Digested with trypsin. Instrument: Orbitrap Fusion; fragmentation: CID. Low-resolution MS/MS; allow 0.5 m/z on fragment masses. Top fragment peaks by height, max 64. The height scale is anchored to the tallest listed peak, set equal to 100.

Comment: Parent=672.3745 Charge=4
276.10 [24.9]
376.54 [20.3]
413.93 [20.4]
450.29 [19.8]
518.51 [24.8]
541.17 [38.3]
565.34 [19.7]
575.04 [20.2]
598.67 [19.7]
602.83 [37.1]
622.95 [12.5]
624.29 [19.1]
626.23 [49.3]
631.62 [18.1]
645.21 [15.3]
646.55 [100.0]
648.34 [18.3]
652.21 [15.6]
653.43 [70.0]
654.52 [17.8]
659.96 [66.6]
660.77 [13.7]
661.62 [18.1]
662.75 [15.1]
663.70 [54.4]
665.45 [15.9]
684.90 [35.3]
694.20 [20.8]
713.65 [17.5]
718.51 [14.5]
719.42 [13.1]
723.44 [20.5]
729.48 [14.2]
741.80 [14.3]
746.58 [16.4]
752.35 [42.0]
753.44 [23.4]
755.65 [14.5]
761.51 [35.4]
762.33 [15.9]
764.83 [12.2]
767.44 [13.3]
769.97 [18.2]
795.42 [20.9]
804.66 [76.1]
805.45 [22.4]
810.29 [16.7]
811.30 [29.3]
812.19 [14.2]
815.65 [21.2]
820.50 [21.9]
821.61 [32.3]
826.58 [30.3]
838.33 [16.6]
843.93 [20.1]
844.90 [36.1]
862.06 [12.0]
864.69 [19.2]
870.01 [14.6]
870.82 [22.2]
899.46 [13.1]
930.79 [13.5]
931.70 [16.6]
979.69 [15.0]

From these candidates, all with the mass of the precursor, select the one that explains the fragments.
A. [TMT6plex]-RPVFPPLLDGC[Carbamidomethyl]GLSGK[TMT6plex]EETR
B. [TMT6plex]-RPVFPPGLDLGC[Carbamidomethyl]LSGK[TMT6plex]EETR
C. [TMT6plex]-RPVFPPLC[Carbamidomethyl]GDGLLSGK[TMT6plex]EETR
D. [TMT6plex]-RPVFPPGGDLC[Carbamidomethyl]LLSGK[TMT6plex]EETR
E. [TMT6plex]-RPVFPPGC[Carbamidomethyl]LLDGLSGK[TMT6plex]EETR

C = [TMT6plex]-RPVFPPLC[Carbamidomethyl]GDGLLSGK[TMT6plex]EETR. Per candidate, the matched b and y ions number 18 for A, 18 for B, 21 for C, 18 for D and 18 for E.

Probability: 0.99
Annotated peaks: 804.66 = b18^3; 653.43 = y16^3; 659.96 = y10^2; 684.90 = b10^2; 826.58 = b5 or b13^2; 276.10 = y2; 413.93 = b5^2; 565.34 = b3-17; 769.97 = b12^2; 631.62 = y9^2; 713.65 = b11^2; 979.69 = y16^2; 870.01 = b14^2; 729.48 = b4